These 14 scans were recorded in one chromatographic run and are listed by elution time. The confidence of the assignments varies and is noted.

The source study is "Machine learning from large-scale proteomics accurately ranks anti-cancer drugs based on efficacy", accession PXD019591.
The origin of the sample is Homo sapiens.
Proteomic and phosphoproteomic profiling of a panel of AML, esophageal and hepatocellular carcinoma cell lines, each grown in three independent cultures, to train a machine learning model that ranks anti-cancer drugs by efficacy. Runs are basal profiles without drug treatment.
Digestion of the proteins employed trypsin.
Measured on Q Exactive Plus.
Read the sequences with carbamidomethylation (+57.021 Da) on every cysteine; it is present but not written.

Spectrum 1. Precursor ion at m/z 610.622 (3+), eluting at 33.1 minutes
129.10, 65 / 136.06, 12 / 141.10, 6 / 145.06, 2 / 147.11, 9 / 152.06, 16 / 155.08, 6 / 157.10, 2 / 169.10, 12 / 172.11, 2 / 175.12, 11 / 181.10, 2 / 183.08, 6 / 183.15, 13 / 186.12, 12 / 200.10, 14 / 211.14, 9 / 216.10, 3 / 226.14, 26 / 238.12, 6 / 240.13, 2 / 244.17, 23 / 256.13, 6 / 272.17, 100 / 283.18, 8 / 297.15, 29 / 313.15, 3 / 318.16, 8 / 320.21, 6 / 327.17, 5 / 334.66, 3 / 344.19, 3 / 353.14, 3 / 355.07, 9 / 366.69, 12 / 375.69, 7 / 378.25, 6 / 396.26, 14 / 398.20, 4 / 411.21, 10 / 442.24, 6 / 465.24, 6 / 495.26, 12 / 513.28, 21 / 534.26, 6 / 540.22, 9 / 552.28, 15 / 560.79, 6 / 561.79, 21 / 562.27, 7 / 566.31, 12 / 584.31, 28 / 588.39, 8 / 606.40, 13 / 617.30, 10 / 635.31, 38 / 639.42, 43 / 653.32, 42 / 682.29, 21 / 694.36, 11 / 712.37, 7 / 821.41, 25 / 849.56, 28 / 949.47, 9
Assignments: 175.12 -> y1+ +R | 272.17 -> y2+ +P | 540.22 -> y4+ +ST[Phospho] | 682.29 -> y6+ +AA | 256.13 -> b3+ +SPA | 313.15 -> b4+ +G | 552.28 -> b7+ +PAA | 653.32 -> b8+ +T | 821.41 -> b10+ +PA | 949.47 -> b11+ +Q | 442.24 -> y4-H3PO4+ | 513.28 -> y5-H3PO4+ | 584.31 -> y6-H3PO4+ | 712.37 -> y7-H3PO4+ | 238.12 -> b3-H2O+ | 534.26 -> b7-H2O+ | 635.31 -> b8-H2O+ | 157.10 -> a2+ | 240.13 -> internal PAA | 297.15 -> internal PAQ | 398.20 -> internal TPAQ | 465.24 -> internal PAGPAA
Shortlist:
- SPAGPAATPAQAQAAST[Phospho]PR, probability 70%
- SPAGPAATPAQAQAAS[Phospho]TPR, probability 30%
Localization is not certain.
Protein match: Treacle protein (TCOF1, Q13428)

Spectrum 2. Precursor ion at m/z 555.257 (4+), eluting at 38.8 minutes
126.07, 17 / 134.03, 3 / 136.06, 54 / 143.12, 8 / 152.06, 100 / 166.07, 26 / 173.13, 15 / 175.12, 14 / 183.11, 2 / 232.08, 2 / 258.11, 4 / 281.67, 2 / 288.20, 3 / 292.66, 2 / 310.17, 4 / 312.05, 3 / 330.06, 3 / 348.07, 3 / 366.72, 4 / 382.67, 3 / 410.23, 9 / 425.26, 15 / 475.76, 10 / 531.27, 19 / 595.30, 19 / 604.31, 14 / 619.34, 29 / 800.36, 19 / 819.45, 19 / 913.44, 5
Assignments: 175.12 -> y1+ +R | 288.20 -> y2+ +I | 425.26 -> y3+ +H | 281.67 -> y4++ +H | 619.34 -> y5+ +G | 310.17 -> y5++ | 366.72 -> y6++ +I | 819.45 -> y7+ +S | 410.23 -> y7++ | 475.76 -> y8++ +M | 604.31 -> y10++ +EQ | 531.27 -> y9-NH3++ | 595.30 -> y10-H2O++ | 183.11 -> b2-H3PO4+ | 800.36 -> b8-H3PO4+ | 913.44 -> b9-H3PO4+ | 258.11 -> internal EQ
Shortlist:
- T[Phospho]VRDSDSGLEQMSIGHHIR, probability 45%
- TVRDSDS[Phospho]GLEQMSIGHHIR, probability 25%
- TVRDS[Phospho]DSGLEQMSIGHHIR, probability 25%
Localization is not certain.
Protein match: Myeloid leukemia factor 2 (MLF2, Q15773)

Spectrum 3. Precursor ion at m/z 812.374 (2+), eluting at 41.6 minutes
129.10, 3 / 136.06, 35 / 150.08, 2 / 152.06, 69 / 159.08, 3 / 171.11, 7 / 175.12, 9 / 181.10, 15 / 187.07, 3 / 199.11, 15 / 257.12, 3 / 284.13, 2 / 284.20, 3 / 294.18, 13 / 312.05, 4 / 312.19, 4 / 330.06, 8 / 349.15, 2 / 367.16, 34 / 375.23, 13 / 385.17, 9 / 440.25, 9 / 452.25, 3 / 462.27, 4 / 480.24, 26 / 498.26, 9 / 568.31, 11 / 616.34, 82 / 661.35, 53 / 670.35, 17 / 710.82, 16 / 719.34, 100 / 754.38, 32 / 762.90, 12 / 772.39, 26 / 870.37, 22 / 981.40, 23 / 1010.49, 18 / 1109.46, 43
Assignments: 175.12 -> y1+ +R | 375.23 -> y3+ +SL | 462.27 -> y4+ +S | 616.34 -> y6+ +PG | 870.37 -> y8+ +SS[Phospho] | 719.34 -> y13++ | 187.07 -> b2+ +DA | 284.13 -> b3+ +P | 385.17 -> b4+ +T | 498.26 -> b5+ +I | 772.39 -> y8-H3PO4+ | 981.40 -> y9-NH3+ | 1109.46 -> y10-NH3+ | 670.35 -> y13-H3PO4++ | 710.82 -> y13-NH3++ | 367.16 -> b4-H2O+ | 480.24 -> b5-H2O+ | 159.08 -> a2+ | 171.11 -> internal PT-CO | 181.10 -> internal PT-H2O | 199.11 -> internal PT | 257.12 -> internal QQ | 294.18 -> internal PTI-H2O | 312.19 -> internal PTI | 440.25 -> internal PTIQ | 568.31 -> internal PTIQQ
Shortlist:
- DAPTIQQSS[Phospho]PGSSLR, probability 90%
- DAPTIQQS[Phospho]SPGSSLR, probability 10%
Localization is not certain.
Chemical formula: C63H107N20O28P; Theoretical neutral mass: 1622.7301 Da; Protein match: Sialidase-3 (NEU3, Q9UQ49)

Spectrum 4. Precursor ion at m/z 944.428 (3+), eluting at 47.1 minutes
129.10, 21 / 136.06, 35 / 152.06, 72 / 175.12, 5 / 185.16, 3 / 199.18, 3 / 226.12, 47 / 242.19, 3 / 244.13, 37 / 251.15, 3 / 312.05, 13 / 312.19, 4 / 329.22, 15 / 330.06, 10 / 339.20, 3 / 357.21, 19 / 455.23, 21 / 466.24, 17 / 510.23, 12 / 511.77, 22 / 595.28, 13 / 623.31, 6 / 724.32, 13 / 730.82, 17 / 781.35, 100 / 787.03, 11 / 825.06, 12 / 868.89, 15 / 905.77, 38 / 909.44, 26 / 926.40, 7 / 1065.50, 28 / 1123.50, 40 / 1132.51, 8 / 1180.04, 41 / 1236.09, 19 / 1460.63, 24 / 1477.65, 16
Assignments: 175.12 -> y1+ +R | 466.24 -> y4+ +GSF | 595.28 -> y5+ +E | 724.32 -> y6+ +E | 781.35 -> y7+ +G | 909.44 -> y8+ +K | 455.23 -> y8++ | 511.77 -> y9++ +L | 244.13 -> b3+ +GSV | 357.21 -> b4+ +I | 1132.51 -> y22-H3PO4++ | 226.12 -> b3-H2O+ | 339.20 -> b4-H2O+ | 329.22 -> a4+ | 242.19 -> internal LK | 251.15 -> internal HL
Shortlist:
- GSVILDSGHLSTASSS[Phospho]DDLKGEEGSFR, probability 25%
- GSVILDSGHLSTAS[Phospho]SSDDLKGEEGSFR, probability 15%
- GSVILDSGHLSTASS[Phospho]SDDLKGEEGSFR, probability 15%
- GSVILDSGHLS[Phospho]TASSSDDLKGEEGSFR, probability 15%
Localization is not certain.

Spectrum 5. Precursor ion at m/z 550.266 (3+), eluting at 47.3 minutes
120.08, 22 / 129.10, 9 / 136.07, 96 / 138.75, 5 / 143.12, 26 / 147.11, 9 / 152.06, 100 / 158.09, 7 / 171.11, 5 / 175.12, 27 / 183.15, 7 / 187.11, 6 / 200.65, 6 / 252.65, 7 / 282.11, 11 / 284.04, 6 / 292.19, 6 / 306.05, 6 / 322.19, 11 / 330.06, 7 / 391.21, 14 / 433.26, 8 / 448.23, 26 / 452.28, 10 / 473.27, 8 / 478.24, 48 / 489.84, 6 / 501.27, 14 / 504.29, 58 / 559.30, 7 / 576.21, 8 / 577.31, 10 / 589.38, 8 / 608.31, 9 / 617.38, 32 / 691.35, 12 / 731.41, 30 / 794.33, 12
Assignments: 175.12 -> y1+ +R | 322.19 -> y2+ +F | 576.21 -> y4+ +SS[Phospho] | 433.26 -> b3+ +RIY | 504.29 -> b4+ +A | 252.65 -> b4++ | 617.38 -> b5+ +L | 731.41 -> b6+ +N | 158.09 -> y1-NH3+ | 391.21 -> y3-H3PO4+ | 478.24 -> y4-H3PO4+ | 577.31 -> y5-H3PO4+ | 691.35 -> y6-H3PO4+ | 589.38 -> a5+ | 187.11 -> internal VS | 120.08 -> F immonium
Shortlist:
- RIYALNENVSS[Phospho]FR, probability 90%
- RIYALNENVS[Phospho]SFR, probability 10%
Localization is not certain.
Chemical formula: C69H110N21O24P; Theoretical neutral mass: 1647.7770 Da; Protein match: UV radiation resistance-associated gene protein (UVRAG, Q9P2Y5)

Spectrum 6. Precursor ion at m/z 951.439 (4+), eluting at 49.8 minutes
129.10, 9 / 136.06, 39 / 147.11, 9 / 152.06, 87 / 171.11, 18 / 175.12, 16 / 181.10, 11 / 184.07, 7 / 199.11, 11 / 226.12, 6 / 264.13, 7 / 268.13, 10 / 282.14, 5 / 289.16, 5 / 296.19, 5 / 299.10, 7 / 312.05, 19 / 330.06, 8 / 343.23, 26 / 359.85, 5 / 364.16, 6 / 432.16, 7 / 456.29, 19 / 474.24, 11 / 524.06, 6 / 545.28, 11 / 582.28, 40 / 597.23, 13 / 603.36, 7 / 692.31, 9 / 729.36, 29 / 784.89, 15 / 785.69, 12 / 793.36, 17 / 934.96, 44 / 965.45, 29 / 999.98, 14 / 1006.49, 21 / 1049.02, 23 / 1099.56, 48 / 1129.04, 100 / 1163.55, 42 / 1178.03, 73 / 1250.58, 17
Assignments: 175.12 -> y1+ +R | 289.16 -> y2+ +N | 474.24 -> y4+ +NA | 545.28 -> y5+ +A | 692.31 -> y6+ +M[Oxidation] | 793.36 -> y7+ +T | 965.45 -> y9+ +TA | 1163.55 -> y11+ +PT | 582.28 -> y11++ | 1250.58 -> y12+ +S | 597.23 -> b11++ | 1178.03 -> b22++ | 785.69 -> b22+++ | 729.36 -> y7-CH4SO+ | 432.16 -> b4-H3PO4+ | 1129.04 -> b22-H3PO4++ | 171.11 -> internal PT-CO | 181.10 -> internal PT-H2O | 199.11 -> internal PT | 226.12 -> internal AGP | 296.19 -> internal PVV
Shortlist:
- [Gln->pyro-Glu]-QHS[Phospho]NPGHAGPFPVVSVHNTTINPTSPTTATM[Oxidation]ANANR, probability 70%
- [Gln->pyro-Glu]-QHSNPGHAGPFPVVS[Phospho]VHNTTINPTSPTTATM[Oxidation]ANANR, probability 10%
Localization is not certain.

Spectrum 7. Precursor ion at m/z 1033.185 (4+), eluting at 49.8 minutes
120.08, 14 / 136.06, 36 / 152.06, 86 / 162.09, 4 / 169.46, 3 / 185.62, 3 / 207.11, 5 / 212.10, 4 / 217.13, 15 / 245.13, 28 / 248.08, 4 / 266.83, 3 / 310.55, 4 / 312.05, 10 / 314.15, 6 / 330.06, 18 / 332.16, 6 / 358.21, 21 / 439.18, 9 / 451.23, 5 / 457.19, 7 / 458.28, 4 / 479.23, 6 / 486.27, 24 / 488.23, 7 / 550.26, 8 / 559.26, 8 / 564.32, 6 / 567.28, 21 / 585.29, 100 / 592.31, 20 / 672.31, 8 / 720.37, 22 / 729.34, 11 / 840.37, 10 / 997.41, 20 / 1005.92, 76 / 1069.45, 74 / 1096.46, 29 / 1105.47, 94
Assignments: 488.23 -> y4+ | 585.29 -> y5+ +P | 672.31 -> y6+ +S | 729.34 -> y7+ +G | 332.16 -> b3+ +FSP | 479.23 -> b4+ +F | 592.31 -> b5+ +L | 720.37 -> b6+ +Q | 567.28 -> y5-H2O+ | 840.37 -> y8-NH3+ | 1005.92 -> y19-H3PO4++ | 1105.47 -> y22-H3PO4++ | 314.15 -> b3-H2O+ | 207.11 -> a2+ | 451.23 -> a4+ | 217.13 -> internal PF-CO | 245.13 -> internal PF | 358.21 -> internal PFL | 439.18 -> internal PPED | 486.27 -> internal PFLQ | 120.08 -> F immonium
Shortlist:
- FSPFLQTAEDNTQDEVAGAPADHHGPS[Phospho]DEEQGSPPEDK, probability 90%
Chemical formula: C171H250N47O71P; Theoretical neutral mass: 4128.7134 Da; Protein match: Ras-responsive element-binding protein 1 (RREB1, Q92766)

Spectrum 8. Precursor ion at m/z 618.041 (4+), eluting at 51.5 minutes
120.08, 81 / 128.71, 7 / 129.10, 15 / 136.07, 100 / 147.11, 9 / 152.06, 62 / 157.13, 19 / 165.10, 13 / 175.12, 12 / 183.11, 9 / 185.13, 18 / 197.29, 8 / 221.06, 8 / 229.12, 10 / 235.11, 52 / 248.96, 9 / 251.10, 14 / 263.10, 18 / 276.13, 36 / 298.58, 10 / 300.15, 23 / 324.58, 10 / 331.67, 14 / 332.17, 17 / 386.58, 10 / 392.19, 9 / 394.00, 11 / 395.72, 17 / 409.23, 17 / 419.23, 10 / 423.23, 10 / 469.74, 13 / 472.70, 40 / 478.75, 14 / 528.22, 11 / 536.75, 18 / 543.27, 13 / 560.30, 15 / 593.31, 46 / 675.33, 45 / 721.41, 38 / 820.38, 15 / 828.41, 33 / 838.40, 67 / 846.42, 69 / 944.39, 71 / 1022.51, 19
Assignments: 175.12 -> y1+ +R | 409.23 -> y3+ +PH | 593.31 -> y5+ +PS | 944.39 -> y8+ +PSS[Phospho] | 472.70 -> y8++ | 560.30 -> b6+ | 675.33 -> b7+ +D | 838.40 -> b8+ +Y | 1022.51 -> b10+ +LA | 331.67 -> y6-H3PO4++ | 846.42 -> y8-H3PO4+ | 528.22 -> y9-NH3++ | 300.15 -> b3-NH3+ | 543.27 -> b6-NH3+ | 820.38 -> b8-H2O+ | 157.13 -> internal LA-CO | 185.13 -> internal LA | 229.12 -> internal LD | 235.11 -> internal DF-CO | 263.10 -> internal DF | 276.13 -> internal FQ | 120.08 -> F immonium
Shortlist:
- KSTGSVDYLALDFQPSS[Phospho]PSPHR, probability 85%
Chemical formula: C105H162N29O38P; Theoretical neutral mass: 2468.1373 Da; Protein match: GRB2-associated-binding protein 2 (GAB2, Q9UQC2)

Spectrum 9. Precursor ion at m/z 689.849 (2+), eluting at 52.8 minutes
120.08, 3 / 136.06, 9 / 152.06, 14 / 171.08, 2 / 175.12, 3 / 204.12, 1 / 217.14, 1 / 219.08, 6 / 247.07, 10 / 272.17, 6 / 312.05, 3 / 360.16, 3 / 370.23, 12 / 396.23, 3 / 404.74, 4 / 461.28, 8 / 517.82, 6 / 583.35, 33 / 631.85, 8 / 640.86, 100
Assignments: 175.12 -> y1+ +R | 272.17 -> y2+ +P | 370.23 -> y6++ | 247.07 -> b2+ +DM | 360.16 -> b3+ +L | 404.74 -> y7-H3PO4++ | 461.28 -> y8-H3PO4++ | 517.82 -> y9-H3PO4++ | 583.35 -> y10-H3PO4++ | 219.08 -> a2+ | 640.86 -> p-H3PO4++
Shortlist:
- DMLLS[Phospho]PTLRPR, probability 98%
Chemical formula: C56H100N17O19PS; Theoretical neutral mass: 1377.6840 Da; Protein match: Unconventional myosin-XVIIIb (MYO18B, Q8IUG5)

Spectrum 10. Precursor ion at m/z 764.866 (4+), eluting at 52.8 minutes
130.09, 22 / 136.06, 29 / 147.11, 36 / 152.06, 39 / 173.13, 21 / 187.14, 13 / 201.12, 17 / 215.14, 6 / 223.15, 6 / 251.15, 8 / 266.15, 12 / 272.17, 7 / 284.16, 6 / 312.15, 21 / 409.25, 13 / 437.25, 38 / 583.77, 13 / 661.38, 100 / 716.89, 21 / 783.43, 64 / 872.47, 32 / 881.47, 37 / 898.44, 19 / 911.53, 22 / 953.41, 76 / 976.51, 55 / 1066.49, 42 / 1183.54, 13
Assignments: 147.11 -> y1+ +K | 783.43 -> y7+ | 911.53 -> y8+ +K | 661.38 -> y12++ | 251.15 -> b2+ +HI | 953.41 -> b8+ | 1066.49 -> b9+ +L | 130.09 -> y1-NH3+ | 716.89 -> y13-H2O++ | 881.47 -> y16-H3PO4++ | 223.15 -> a2+ | 187.14 -> internal LT-CO | 215.14 -> internal LT | 312.15 -> internal PDV
Shortlist:
- HILANECDLMES[Phospho]IEPDVVKPHLTSTK, probability 90%
Chemical formula: C128H211N34O46PS2; Theoretical neutral mass: 3055.4396 Da; Protein match: Ras-related protein Rab-38 (RAB38, P57729)

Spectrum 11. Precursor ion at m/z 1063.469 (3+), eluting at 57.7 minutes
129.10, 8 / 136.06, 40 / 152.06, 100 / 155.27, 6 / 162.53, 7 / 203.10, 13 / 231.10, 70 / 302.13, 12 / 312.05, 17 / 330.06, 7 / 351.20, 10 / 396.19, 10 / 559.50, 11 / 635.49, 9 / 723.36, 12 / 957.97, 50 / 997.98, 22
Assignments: 351.20 -> y3+ +GFK | 723.36 -> y6+ +EDK | 231.10 -> b2+ +TE | 302.13 -> b3+ +A | 129.10 -> y1-H2O+ | 203.10 -> a2+
Shortlist:
- TEATQGLDYVPSAGTIS[Phospho]PTSS[Phospho]LEEDKGFK, probability 10%
- TEATQGLDYVPSAGTIS[Phospho]PTS[Phospho]SLEEDKGFK, probability 10%
- TEATQGLDYVPS[Phospho]AGTIS[Phospho]PTSSLEEDKGFK, probability 5%
Localization is not certain.

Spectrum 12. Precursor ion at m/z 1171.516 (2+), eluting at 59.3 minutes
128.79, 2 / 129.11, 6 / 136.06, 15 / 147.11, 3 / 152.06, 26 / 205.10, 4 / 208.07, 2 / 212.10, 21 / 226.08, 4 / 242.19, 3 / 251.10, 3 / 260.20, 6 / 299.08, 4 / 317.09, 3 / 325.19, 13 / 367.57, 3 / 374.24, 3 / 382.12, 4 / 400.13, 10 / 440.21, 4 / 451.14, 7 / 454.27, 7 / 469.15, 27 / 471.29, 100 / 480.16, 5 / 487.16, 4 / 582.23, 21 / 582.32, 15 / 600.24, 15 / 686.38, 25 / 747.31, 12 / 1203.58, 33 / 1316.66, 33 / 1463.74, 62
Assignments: 147.11 -> y1+ +K | 260.20 -> y2+ +L | 374.24 -> y3+ +N | 471.29 -> y4+ +P | 686.38 -> y6+ +SQ | 1203.58 -> y11+ | 1316.66 -> y12+ +L | 1463.74 -> y13+ +F | 251.10 -> b2+ +YS | 242.19 -> y2-H2O+ | 454.27 -> y4-NH3+ | 582.32 -> y5-NH3+ | 480.16 -> b4-H3PO4+ | 212.10 -> internal PN | 325.19 -> internal PNL
Shortlist:
- YSS[Phospho]CSTIFLDDSTVSQPNLK, probability 65%
- YSSCS[Phospho]TIFLDDSTVSQPNLK, probability 20%
- YS[Phospho]SCSTIFLDDSTVSQPNLK, probability 10%
Localization is not certain.
Protein match: Cyclin-Y (CCNY, Q8ND76)

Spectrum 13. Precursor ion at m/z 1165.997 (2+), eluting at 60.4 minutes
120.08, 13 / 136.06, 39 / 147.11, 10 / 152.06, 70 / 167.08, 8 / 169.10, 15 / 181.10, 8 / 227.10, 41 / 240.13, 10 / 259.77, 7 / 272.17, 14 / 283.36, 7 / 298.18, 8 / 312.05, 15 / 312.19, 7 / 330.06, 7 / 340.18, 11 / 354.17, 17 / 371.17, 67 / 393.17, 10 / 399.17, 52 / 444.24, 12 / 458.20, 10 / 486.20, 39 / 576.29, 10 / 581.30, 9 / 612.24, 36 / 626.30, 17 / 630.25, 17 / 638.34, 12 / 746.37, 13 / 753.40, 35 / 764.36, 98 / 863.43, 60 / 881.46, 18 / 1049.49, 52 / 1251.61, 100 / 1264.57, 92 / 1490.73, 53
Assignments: 147.11 -> y1+ +K | 576.29 -> y5+ | 764.36 -> y7+ +GM | 863.43 -> y8+ +V | 1049.49 -> y10+ +GE | 1264.57 -> y12+ +SQ | 444.24 -> y4-NH3+ | 399.17 -> b4-H2O+ | 486.20 -> b5-H2O+ | 630.25 -> b7-H3PO4+ | 227.10 -> internal PE | 340.18 -> internal PEI | 393.17 -> internal ASFS | 120.08 -> F immonium
Shortlist:
- [Gln->pyro-Glu]-QASFSGS[Phospho]PEISQGEVGMDQSVK, probability 45%
- [Gln->pyro-Glu]-QAS[Phospho]FSGSPEISQGEVGMDQSVK, probability 25%
- [Gln->pyro-Glu]-QASFS[Phospho]GSPEISQGEVGMDQSVK, probability 20%
Localization is not certain.
Protein match: Transcription factor HIVEP2 (HIVEP2, P31629)

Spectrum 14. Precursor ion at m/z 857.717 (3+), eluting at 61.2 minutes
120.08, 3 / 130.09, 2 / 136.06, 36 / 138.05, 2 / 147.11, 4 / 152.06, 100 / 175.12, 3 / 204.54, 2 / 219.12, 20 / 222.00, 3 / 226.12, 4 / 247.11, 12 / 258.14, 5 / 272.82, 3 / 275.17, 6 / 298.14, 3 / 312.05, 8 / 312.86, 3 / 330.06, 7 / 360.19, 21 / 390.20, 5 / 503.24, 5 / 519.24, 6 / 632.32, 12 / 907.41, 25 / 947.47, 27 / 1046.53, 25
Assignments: 147.11 -> y1+ +K | 275.17 -> y2+ +Q | 390.20 -> y3+ +D | 519.24 -> y4+ +E | 632.32 -> y5+ +L | 947.47 -> y8+ +TDV | 1046.53 -> y9+ +V | 247.11 -> b2+ +M[Oxidation]V | 360.19 -> b3+ +I | 130.09 -> y1-NH3+ | 258.14 -> y2-NH3+ | 219.12 -> a2+ | 226.12 -> internal PQ
Shortlist:
- M[Oxidation]VIQGPSS[Phospho]PQGEAM[Oxidation]VTDVLEDQK, probability 70%
- M[Oxidation]VIQGPS[Phospho]SPQGEAM[Oxidation]VTDVLEDQK, probability 20%
Localization is not certain.
Protein match: TP53-binding protein 1 (TP53BP1, Q12888)